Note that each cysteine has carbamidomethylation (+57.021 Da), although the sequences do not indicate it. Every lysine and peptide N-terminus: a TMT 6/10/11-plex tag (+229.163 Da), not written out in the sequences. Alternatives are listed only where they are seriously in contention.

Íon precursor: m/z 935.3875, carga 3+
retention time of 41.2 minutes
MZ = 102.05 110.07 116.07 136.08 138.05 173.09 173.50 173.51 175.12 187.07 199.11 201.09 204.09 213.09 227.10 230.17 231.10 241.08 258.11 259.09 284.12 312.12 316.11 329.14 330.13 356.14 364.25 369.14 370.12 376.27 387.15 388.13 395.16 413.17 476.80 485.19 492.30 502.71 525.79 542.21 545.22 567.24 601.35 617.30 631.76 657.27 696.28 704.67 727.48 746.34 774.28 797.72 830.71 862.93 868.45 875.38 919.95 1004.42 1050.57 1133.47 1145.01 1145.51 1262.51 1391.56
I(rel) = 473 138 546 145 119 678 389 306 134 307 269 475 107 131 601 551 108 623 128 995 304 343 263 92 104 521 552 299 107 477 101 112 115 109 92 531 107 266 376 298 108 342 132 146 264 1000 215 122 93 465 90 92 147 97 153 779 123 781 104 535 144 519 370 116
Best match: EEEEEEEEEAEAGEEAVPEEEGP 90%
Mods: only the fixed ones
Chemical formula: C111[13C]4H171N24[15N]O56
Monoisotopic mass: 2803.1406 Da
Mass error: +0.0 ppm
Matched intensity: 49%
Protein: Chromogranin-A (CHGA, P10645)
Position in protein: 228-250
Organism: Homo sapiens
Peptide ends: one end was not made by the enzyme
Assigned peaks: 102.05 is imm E, 116.07 is y_1, 173.09 is y_2, 230.17 is tag ion, 258.11 is EAG internal, 284.12 is y_3-H2O, 312.12 is EEA-H2O internal, 316.11 is GEE internal, 329.14 is AEAG internal, 330.13 is EEA internal, 356.14 is PEE internal, 370.12 is EEE-H2O internal, 387.15 is EAGE internal, 388.13 is EEE internal, 413.17 is y_4-H2O, 485.19 is PEEE internal, 542.21 is y_5-H2O, 617.30 is b_3, 657.27 is y_6, 746.34 is b_4, 875.38 is b_5, 1004.42 is b_6, 1133.47 is b_7, 1262.51 is b_8, 1391.56 is b_9

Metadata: Sample species: Homo sapiens. Conditions of this sample: material: pituitary tumour tissue; clinical group: non-functioning pituitary tumour; extract: TiO2 phosphopeptide enrichment; tmt channels: non-invasive/non-recurrent (126), invasive (127, 129), recurrent (130); fraction: bRPLC fraction 10. enzyme=trypsin. The instrument was LTQ Orbitrap, and the fragmentation method was HCD.